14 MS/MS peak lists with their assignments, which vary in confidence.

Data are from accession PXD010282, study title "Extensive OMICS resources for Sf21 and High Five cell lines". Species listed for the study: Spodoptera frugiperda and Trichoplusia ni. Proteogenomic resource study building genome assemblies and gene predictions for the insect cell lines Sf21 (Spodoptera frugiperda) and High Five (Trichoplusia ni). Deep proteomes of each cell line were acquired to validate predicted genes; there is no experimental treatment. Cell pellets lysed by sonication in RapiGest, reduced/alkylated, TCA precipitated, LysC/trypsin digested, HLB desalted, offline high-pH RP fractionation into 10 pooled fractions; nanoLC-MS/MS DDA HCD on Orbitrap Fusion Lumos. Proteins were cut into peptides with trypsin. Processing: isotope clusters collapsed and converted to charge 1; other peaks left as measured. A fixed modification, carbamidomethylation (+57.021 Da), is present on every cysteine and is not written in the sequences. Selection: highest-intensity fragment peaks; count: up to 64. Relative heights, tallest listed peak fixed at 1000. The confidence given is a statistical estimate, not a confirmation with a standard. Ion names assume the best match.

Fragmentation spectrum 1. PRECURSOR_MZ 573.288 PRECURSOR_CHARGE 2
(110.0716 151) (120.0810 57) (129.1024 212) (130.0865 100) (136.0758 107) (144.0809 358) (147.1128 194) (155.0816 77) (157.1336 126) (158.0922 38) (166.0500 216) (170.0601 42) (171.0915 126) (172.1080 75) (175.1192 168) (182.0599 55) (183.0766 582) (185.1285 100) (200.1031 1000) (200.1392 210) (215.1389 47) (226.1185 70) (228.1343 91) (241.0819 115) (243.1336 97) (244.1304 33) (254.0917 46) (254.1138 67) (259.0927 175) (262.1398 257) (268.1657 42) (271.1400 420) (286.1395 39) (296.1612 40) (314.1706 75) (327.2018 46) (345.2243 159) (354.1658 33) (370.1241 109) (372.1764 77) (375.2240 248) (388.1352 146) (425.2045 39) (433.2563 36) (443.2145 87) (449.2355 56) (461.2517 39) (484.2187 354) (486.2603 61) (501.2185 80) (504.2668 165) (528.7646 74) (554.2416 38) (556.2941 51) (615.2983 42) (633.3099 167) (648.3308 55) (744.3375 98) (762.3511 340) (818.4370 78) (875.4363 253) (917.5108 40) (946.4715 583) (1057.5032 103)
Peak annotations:
y1-H2O: 129.1024
y1-NH3: 130.0865
y1: 147.1128
int(AI-CO): 157.1336
a2: 172.1080
b2-NH3: 183.0766
int(AI): 185.1285
b2: 200.1031
int(IE-CO): 215.1389
int(EE-H2O): 241.0819
int(IE): 243.1336
y2-H2O: 244.1304
b3-NH3: 254.1138
int(EE): 259.0927
y2: 262.1398
b3: 271.1400
int(AIE-H2O): 296.1612
int(AIE): 314.1706
int(IEE-H2O): 354.1658
int(EEE-H2O): 370.1241
int(IEE): 372.1764
y3: 375.2240
int(EEE): 388.1352
int(AIEE): 443.2145
y4-H2O: 486.2603
int(IEEE): 501.2185
y4: 504.2668
y9-H2O++: 528.7646
y5-H2O: 615.2983
y5: 633.3099
y6-H2O: 744.3375
y6: 762.3511
y7: 875.4363
y8: 946.4715
y9-NH3: 1057.5032
Best match: AQAIEEELDK
Chance of being right: 99%
PTMs: none; Elemental formula: C48H80N12O20; Bond coverage: 8 of 9; Measured neutral mass: 1144.561 Da

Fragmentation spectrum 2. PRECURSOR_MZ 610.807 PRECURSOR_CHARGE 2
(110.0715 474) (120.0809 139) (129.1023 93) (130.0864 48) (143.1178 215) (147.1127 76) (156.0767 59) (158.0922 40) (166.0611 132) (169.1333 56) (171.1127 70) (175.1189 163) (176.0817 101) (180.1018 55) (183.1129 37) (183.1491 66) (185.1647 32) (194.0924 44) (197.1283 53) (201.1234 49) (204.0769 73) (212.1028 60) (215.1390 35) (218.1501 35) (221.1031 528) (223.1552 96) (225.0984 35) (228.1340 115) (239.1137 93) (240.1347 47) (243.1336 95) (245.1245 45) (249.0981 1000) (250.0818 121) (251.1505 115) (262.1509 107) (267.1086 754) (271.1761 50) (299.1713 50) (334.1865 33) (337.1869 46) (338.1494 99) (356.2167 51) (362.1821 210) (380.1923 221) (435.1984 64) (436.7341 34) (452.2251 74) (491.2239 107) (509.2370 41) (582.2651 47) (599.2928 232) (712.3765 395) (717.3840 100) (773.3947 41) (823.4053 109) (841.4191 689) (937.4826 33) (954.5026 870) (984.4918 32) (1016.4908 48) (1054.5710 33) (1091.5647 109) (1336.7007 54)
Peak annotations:
imm. H: 110.0715
imm. F: 120.0809
y1-NH3: 158.0922
y1: 175.1189
int(LE-CO): 215.1390
int(HL-CO): 223.1552
a2: 239.1137
int(LE): 243.1336
y2-NH3: 245.1245
b2-H2O: 249.0981
int(HL): 251.1505
y2: 262.1509
b2: 267.1086
int(FW[Trp->Kynurenin]): 338.1494
int(LEL): 356.2167
b3-H2O: 362.1821
b3: 380.1923
y3-NH3: 435.1984
y3: 452.2251
b4-H2O: 491.2239
b4: 509.2370
y4-NH3: 582.2651
y4: 599.2928
y5: 712.3765
y6-H2O: 823.4053
y6: 841.4191
y7-NH3: 937.4826
y7: 954.5026
y8: 1091.5647
Best match: EHLELFW[Trp->Kynurenin]SR
Chance of being right: 90%
PTMs: oxidation to kynurenine on W7; Elemental formula: C56H81N15O16; Bond coverage: 8 of 8; Measured neutral mass: 1219.599 Da

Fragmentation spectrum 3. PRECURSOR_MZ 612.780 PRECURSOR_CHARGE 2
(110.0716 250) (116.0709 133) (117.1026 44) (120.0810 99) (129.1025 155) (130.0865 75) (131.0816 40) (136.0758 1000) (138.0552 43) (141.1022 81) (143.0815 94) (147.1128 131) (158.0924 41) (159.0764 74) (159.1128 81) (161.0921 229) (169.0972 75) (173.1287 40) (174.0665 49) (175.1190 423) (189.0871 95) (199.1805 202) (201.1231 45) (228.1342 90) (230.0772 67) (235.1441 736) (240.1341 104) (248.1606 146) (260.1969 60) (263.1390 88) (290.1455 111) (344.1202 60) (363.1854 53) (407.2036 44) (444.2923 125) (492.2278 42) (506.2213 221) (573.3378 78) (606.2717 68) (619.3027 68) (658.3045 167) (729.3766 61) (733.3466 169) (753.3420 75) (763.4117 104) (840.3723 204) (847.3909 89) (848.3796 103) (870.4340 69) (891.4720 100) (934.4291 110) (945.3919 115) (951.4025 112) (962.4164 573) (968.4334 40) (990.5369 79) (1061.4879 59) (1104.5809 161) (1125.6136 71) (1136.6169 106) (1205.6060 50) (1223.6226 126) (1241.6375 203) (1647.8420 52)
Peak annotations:
imm. Y: 136.0758
y1-NH3: 158.0924
int(IS-CO): 173.1287
y1: 175.1190
int(IS): 201.1231
int(NI): 228.1342
int(N[Deamidated]N): 230.0772
a2: 235.1441
b2: 263.1390
y2: 290.1455
int(N[Deamidated]NN): 344.1202
y4: 506.2213
y5: 619.3027
y6: 733.3466
y7: 847.3909
y8-NH3: 945.3919
y8: 962.4164
y9: 1061.4879
Best match: YVN[Deamidated]NNISEDR
Chance of being right: 60%
Also possible: YVNN[Deamidated]NISEDR 35%
The doubt is over which residue is modified.
Measured neutral mass: 1223.545 Da

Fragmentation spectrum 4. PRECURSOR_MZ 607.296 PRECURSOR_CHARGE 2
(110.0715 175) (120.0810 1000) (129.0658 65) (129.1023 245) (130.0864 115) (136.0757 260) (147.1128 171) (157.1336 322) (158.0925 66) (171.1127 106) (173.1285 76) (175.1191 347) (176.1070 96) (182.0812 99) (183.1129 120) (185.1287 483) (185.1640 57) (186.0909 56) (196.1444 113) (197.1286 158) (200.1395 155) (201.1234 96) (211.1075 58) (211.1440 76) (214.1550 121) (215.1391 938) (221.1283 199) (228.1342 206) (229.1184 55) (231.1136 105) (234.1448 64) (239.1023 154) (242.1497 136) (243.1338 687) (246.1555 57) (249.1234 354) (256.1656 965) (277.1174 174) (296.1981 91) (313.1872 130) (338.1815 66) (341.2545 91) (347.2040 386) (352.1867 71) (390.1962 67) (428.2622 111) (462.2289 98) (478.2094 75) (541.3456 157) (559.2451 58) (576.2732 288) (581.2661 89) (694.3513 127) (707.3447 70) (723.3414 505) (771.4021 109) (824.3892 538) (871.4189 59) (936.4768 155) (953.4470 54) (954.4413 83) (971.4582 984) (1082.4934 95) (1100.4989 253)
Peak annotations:
imm. F: 120.0810
y1-NH3: 158.0925
y1: 175.1191
a2: 215.1391
int(FT-CO): 221.1283
int(FT-H2O): 231.1136
b2: 243.1338
y2: 246.1555
int(FT): 249.1234
int(EF): 277.1174
y3: 347.2040
y4: 462.2289
y5-NH3: 559.2451
y5: 576.2732
y6: 723.3414
y7: 824.3892
y8-H2O: 953.4470
y8: 971.4582
y9-H2O: 1082.4934
y9: 1100.4989
Best match: IEFTFNDTAR
Chance of being right: 99%
PTMs: none; Elemental formula: C54H80N14O18; Bond coverage: 9 of 9; Measured neutral mass: 1212.577 Da

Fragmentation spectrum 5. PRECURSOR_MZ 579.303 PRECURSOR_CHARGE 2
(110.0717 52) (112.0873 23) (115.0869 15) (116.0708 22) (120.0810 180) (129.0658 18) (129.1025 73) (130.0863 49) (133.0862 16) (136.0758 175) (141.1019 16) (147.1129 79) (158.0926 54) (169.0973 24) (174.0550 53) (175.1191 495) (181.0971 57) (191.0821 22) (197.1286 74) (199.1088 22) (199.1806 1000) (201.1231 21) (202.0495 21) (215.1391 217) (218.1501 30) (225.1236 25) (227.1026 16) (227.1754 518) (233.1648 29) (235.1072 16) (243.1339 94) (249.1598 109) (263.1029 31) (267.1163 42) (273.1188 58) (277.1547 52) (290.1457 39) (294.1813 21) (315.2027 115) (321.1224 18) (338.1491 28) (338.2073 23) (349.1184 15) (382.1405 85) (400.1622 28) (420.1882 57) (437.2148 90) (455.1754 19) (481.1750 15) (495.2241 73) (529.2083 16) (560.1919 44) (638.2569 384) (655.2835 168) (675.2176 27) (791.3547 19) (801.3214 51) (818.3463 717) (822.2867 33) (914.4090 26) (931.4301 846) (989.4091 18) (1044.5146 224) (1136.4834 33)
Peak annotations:
imm. R-NH3: 112.0873
imm. F: 120.0810
imm. Y: 136.0758
y1-NH3: 158.0926
y1: 175.1191
a2: 199.1806
b2: 227.1754
int(FD-CO): 235.1072
int(IY-CO): 249.1598
int(FD): 263.1029
y2-NH3: 273.1188
int(IY): 277.1547
y2: 290.1457
int(YW[Dioxidation]): 382.1405
y3-NH3: 420.1882
y3: 437.2148
int(W[Dioxidation]FD): 481.1750
int(IYW[Dioxidation]): 495.2241
int(YW[Dioxidation]F): 529.2083
y4-NH3: 638.2569
y4: 655.2835
y5-NH3: 801.3214
y5: 818.3463
y6-NH3: 914.4090
y6: 931.4301
y7: 1044.5146
Best match: ILIYW[Dioxidation]FDR
Chance of being right: 90%
PTMs: dioxidation on W5; Elemental formula: C57H80N12O14; Bond coverage: 7 of 7; Measured neutral mass: 1156.591 Da

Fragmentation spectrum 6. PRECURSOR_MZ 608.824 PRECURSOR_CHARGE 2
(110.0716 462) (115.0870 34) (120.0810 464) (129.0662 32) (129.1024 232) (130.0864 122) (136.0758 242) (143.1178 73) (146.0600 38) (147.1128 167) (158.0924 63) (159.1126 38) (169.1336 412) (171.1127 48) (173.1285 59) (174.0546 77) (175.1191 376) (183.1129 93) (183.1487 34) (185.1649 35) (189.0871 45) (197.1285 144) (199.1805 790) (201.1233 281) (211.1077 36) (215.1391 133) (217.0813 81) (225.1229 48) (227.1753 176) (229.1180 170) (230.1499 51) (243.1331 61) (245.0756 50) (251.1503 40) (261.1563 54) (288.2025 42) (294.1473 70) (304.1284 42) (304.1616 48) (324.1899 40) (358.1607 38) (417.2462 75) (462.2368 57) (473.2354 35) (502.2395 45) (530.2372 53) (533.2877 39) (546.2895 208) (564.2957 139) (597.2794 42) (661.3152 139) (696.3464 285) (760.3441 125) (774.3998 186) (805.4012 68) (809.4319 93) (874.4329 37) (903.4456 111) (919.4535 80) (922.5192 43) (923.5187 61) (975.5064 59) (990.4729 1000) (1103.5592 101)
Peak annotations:
y1-NH3: 158.0924
y1: 175.1191
a2: 199.1805
b2: 227.1753
y2: 304.1616
int(ELD): 358.1607
y3: 417.2462
y4: 546.2895
y5: 661.3152
y6: 774.3998
y7: 903.4456
y8: 990.4729
y9: 1103.5592
Best match: IISELDELER
Chance of being right: 99%
PTMs: none; Elemental formula: C52H89N13O20; Bond coverage: 9 of 9; Measured neutral mass: 1215.633 Da

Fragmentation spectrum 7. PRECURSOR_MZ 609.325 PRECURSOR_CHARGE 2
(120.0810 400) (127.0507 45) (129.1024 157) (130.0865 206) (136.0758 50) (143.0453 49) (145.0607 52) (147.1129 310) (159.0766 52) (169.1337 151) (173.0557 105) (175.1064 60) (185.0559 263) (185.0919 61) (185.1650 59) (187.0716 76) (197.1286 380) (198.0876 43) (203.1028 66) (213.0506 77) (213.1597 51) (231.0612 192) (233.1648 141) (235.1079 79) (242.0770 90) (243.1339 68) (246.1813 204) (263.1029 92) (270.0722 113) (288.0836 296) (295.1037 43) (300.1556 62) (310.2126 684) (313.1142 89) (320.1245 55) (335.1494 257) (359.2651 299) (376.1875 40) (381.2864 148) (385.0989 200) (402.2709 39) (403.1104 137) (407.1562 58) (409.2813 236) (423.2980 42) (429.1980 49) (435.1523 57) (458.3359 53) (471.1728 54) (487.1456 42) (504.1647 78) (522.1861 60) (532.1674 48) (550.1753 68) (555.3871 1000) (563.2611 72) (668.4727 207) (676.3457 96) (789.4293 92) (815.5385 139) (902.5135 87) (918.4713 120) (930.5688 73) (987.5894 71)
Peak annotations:
imm. F: 120.0810
y1-H2O: 129.1024
y1-NH3: 130.0865
int(N[Deamidated]G-CO): 145.0607
y1: 147.1129
int(PV-CO): 169.1337
int(N[Deamidated]G): 173.0557
int(VL-CO): 185.1650
int(PV): 197.1286
b2-H2O: 213.0506
int(VL): 213.1597
b2: 231.0612
int(DF-CO): 235.1079
y2: 246.1813
int(DF): 263.1029
b3-H2O: 270.0722
b3: 288.0836
int(IPV): 310.2126
int(GDF): 320.1245
y3: 359.2651
int(DFI): 376.1875
b4-H2O: 385.0989
b4: 403.1104
int(PVLV): 409.2813
int(IPVL): 423.2980
int(N[Deamidated]GDF): 435.1523
y4: 458.3359
a5: 522.1861
b5-H2O: 532.1674
b5: 550.1753
y5: 555.3871
y6: 668.4727
y7: 815.5385
y8: 930.5688
y9: 987.5894
Best match: DN[Deamidated]GDFIPVLVK
Chance of being right: 98%
PTMs: deamidation on N2; Elemental formula: C56H88N12O18; Bond coverage: 9 of 10; Measured neutral mass: 1216.635 Da

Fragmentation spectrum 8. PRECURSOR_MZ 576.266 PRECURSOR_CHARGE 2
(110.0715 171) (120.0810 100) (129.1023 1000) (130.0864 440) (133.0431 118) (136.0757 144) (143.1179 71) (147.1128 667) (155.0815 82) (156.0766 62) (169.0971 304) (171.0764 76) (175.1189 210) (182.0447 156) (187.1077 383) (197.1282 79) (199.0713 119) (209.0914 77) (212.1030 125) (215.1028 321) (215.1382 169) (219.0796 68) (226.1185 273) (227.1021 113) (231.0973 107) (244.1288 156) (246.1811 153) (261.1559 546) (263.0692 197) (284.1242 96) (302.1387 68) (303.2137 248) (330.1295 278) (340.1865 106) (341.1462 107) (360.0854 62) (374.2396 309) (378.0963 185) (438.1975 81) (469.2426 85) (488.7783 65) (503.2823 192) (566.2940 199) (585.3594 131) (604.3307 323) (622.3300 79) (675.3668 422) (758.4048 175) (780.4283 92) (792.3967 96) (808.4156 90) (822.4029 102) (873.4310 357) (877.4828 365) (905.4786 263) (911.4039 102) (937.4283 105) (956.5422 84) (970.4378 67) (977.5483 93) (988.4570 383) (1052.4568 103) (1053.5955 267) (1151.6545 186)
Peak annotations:
y1-H2O: 129.1023
y1-NH3: 130.0864
y1: 147.1128
a2: 187.1077
b2: 215.1028
y2-NH3: 244.1288
y2: 261.1559
b3: 330.1295
y3: 374.2396
int(DDM[Oxidation]): 378.0963
y4: 503.2823
y5: 604.3307
y6: 675.3668
y7-CH4SO: 758.4048
y7: 822.4029
y8-CH4SO: 873.4310
y8: 937.4283
y9-CH4SO: 988.4570
y9: 1052.4568
Best match: VDDM[Oxidation]ATELNK
Chance of being right: 99%
PTMs: oxidation on M4; Elemental formula: C46H78N12O20S; Bond coverage: 9 of 9; Measured neutral mass: 1150.517 Da

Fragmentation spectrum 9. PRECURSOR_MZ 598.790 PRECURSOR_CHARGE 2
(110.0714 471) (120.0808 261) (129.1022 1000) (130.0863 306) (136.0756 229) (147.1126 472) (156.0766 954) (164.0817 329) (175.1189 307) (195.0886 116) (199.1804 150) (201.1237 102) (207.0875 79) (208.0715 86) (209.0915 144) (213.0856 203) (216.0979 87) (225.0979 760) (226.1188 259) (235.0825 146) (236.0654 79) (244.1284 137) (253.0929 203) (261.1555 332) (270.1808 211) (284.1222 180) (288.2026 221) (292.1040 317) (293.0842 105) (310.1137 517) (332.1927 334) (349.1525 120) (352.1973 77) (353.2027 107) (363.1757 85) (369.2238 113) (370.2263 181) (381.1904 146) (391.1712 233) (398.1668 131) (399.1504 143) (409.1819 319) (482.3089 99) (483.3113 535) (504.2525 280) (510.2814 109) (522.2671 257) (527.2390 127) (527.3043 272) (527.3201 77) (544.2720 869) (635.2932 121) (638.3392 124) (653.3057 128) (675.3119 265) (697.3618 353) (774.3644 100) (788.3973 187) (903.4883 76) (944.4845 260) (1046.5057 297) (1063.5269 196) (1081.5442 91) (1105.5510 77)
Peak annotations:
imm. H: 110.0714
y1-H2O: 129.1022
y1-NH3: 130.0863
y1: 147.1126
int(HG): 195.0886
int(PD): 213.0856
a2: 225.0979
b2-H2O: 235.0825
b2-NH3: 236.0654
y2-NH3: 244.1284
b2: 253.0929
y2: 261.1555
int(GVI): 270.1808
int(PDA): 284.1222
b3-H2O: 292.1040
b3-NH3: 293.0842
b3: 310.1137
y3: 332.1927
a4: 381.1904
b4-H2O: 391.1712
int(PDAN): 398.1668
b4: 409.1819
b5-H2O: 504.2525
b5: 522.2671
y5: 544.2720
b6-H2O: 635.2932
b6: 653.3057
y6: 675.3119
y7: 788.3973
y9: 944.4845
y10-H2O: 1063.5269
y10: 1081.5442
Best match: N[Deamidated]HGVIMPDANK
Chance of being right: 99%
PTMs: deamidation on N1; Elemental formula: C50H81N15O17S; Bond coverage: 9 of 10; Measured neutral mass: 1195.565 Da

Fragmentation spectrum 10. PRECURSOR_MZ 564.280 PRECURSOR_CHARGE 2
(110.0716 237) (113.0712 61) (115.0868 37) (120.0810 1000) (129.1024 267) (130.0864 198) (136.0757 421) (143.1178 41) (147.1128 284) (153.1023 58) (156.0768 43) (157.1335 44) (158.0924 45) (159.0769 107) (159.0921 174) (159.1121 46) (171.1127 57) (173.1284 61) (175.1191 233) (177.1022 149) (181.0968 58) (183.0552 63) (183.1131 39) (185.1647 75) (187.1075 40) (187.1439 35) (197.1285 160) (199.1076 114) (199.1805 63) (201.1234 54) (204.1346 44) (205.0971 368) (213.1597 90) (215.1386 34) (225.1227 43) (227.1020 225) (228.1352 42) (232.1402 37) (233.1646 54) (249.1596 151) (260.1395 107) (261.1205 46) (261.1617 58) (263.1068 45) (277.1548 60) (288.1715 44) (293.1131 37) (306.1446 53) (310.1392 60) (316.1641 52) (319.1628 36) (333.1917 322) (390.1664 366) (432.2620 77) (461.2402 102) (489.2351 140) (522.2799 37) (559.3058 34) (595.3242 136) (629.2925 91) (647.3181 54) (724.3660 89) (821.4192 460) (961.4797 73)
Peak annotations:
imm. F: 120.0810
y1-H2O: 129.1024
y1-NH3: 130.0864
imm. Y: 136.0757
y1: 147.1128
int(GT): 159.0769
imm. W: 159.0921
int(TP-CO): 171.1127
a2: 177.1022
int(TP-H2O): 181.0968
int(TP): 199.1076
b2: 205.0971
int(PE): 227.1020
int(EY): 293.1131
b3: 306.1446
y2-NH3: 316.1641
y2: 333.1917
int(PEY): 390.1664
y3: 432.2620
int(PEYV): 489.2351
y4: 595.3242
y5: 724.3660
y6: 821.4192
y8-H2O: 961.4797
Best match: FGTPEYVWK with an M+1 precursor
Chance of being right: 90%
PTMs: none; Elemental formula: C56H75N11O14; Bond coverage: 7 of 8; Measured neutral mass: 1126.545 Da (M+1 peak)

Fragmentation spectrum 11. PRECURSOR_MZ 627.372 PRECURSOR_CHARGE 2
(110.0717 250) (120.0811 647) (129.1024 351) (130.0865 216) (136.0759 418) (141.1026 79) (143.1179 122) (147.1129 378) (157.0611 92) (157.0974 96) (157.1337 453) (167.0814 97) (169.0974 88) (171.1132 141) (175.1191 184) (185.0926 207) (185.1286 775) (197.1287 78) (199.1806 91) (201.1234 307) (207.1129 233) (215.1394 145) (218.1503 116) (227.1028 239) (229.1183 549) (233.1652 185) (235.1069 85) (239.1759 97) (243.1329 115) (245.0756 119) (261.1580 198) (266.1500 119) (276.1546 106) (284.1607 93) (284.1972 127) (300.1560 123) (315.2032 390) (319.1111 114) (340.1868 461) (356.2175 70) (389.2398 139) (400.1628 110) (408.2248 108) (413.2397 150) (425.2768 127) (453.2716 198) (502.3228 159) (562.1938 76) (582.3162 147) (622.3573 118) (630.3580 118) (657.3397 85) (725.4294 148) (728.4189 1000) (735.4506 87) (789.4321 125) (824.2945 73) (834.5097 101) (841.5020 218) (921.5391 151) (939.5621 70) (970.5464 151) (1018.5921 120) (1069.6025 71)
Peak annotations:
y1-H2O: 129.1024
y1-NH3: 130.0865
y1: 147.1129
a2: 157.1337
b2: 185.1286
y2: 276.1546
b3: 284.1972
int(AVE): 300.1560
int(EIP): 340.1868
int(ELI): 356.2175
y3: 389.2398
b4: 413.2397
int(IPEL): 453.2716
y4: 502.3228
int(PELIE): 582.3162
y6: 728.4189
y7: 841.5020
y8: 970.5464
Best match: LAVEIPELIEK
Chance of being right: 99%
PTMs: none; Elemental formula: C58H100N12O18; Bond coverage: 8 of 10; Measured neutral mass: 1252.729 Da

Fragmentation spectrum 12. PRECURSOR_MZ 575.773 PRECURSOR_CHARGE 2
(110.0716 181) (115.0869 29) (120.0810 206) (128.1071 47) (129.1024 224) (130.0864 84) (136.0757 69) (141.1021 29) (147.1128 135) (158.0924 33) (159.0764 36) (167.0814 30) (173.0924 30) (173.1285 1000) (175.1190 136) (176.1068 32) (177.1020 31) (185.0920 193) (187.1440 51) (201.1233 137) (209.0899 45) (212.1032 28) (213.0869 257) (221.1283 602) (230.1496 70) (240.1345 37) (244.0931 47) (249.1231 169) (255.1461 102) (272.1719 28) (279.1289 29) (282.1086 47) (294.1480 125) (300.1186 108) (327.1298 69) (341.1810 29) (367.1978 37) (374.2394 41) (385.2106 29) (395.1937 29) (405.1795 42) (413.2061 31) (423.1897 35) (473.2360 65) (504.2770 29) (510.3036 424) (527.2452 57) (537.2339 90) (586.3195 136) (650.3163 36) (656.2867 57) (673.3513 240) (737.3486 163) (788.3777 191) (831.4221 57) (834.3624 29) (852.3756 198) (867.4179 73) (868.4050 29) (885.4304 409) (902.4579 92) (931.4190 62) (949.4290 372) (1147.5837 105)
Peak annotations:
y1-H2O: 129.1024
y1-NH3: 130.0864
y1: 147.1128
a2: 173.1285
b2: 201.1233
y2-CH4SO: 230.1496
int(PDS-H2O): 282.1086
y2: 294.1480
int(PDS): 300.1186
a4: 385.2106
b4-H2O: 395.1937
y3-H2O: 405.1795
b4: 413.2061
y3: 423.1897
y4-CH4SO: 473.2360
int(PDSLN): 527.2452
y4: 537.2339
y5-CH4SO: 586.3195
y5: 650.3163
int(PDSLNE): 656.2867
y6-CH4SO: 673.3513
y6: 737.3486
y7-CH4SO: 788.3777
y7-H2O: 834.3624
y7: 852.3756
y8-CH4SO: 885.4304
y8-H2O: 931.4190
y8: 949.4290
Best match: SIPDSLNEM[Oxidation]K with an M+1 precursor
Chance of being right: 90%
PTMs: oxidation on M9; Elemental formula: C47H80N12O19S; Bond coverage: 8 of 9; Measured neutral mass: 1149.531 Da (M+1 peak)

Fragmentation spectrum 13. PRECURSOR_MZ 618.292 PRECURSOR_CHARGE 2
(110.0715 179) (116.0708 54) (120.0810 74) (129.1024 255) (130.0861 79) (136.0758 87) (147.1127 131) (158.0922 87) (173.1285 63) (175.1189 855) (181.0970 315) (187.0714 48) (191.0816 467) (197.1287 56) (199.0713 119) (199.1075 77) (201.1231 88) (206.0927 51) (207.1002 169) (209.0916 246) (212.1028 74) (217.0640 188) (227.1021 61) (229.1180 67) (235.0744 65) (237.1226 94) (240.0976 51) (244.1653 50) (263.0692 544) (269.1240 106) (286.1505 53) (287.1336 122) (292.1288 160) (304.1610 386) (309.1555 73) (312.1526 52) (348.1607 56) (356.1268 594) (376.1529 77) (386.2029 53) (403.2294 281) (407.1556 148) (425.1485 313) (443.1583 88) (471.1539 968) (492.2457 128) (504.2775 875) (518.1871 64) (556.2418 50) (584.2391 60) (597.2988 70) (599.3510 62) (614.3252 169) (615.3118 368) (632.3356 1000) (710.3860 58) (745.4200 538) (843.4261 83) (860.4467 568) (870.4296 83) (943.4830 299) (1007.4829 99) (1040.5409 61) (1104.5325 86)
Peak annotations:
y1-NH3: 158.0922
int(TV-CO): 173.1285
y1: 175.1189
a2: 199.1075
int(TV): 201.1231
b2-H2O: 209.0916
b2: 227.1021
int(DL): 229.1180
int(M[Oxidation]D-CO): 235.0744
int(M[Oxidation]D): 263.0692
y2-H2O: 286.1505
y2-NH3: 287.1336
y2: 304.1610
b3-H2O: 356.1268
int(M[Oxidation]DL): 376.1529
y3-NH3: 386.2029
y3: 403.2294
b4-H2O: 471.1539
y4: 504.2775
b5-H2O: 584.2391
y5-H2O: 614.3252
y5-NH3: 615.3118
y5: 632.3356
y6: 745.4200
y7-NH3: 843.4261
y7: 860.4467
y8-CH4SO: 943.4830
y8: 1007.4829
y9-CH4SO: 1040.5409
y9: 1104.5325
Best match: EPM[Oxidation]DLQTVER with an M+2 precursor
Chance of being right: 90%
PTMs: oxidation on M3; Elemental formula: C50H84N14O20S; Bond coverage: 9 of 9; Measured neutral mass: 1234.569 Da (M+2 peak)

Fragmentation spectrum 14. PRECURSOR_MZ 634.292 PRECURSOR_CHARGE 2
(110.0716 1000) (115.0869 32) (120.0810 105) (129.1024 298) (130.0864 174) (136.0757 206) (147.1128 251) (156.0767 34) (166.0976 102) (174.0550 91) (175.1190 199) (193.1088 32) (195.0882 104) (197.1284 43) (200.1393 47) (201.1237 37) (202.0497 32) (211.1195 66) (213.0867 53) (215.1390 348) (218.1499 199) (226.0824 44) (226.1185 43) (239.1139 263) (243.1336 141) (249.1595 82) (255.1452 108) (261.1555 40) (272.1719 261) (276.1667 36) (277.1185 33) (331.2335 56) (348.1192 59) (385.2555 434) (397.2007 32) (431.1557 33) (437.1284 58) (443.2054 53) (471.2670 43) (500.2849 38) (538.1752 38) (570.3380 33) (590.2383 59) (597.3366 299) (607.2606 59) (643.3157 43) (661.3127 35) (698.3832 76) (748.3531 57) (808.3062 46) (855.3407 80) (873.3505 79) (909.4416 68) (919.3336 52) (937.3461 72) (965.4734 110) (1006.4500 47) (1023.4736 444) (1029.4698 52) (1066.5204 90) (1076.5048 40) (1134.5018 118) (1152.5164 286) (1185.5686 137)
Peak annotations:
imm. H: 110.0716
imm. F: 120.0810
y1-H2O: 129.1024
y1-NH3: 130.0864
y1: 147.1128
y2-H2O: 200.1393
y2-NH3: 201.1237
a2: 211.1195
y2: 218.1499
b2: 239.1139
y3: 331.2335
b4: 443.2054
b5: 590.2383
y5-NH3: 661.3127
b6: 808.3062
b7-CH4SO: 873.3505
b7-H2O: 919.3336
b7: 937.3461
y8-CH4SO: 965.4734
y8: 1029.4698
y9-CH4SO: 1066.5204
Best match: HTGFM[Oxidation]W[Dioxidation]EIAK
Chance of being right: 90%
PTMs: oxidation on M5 and dioxidation on W6; Elemental formula: C57H82N14O17S; Bond coverage: 7 of 9; Measured neutral mass: 1266.569 Da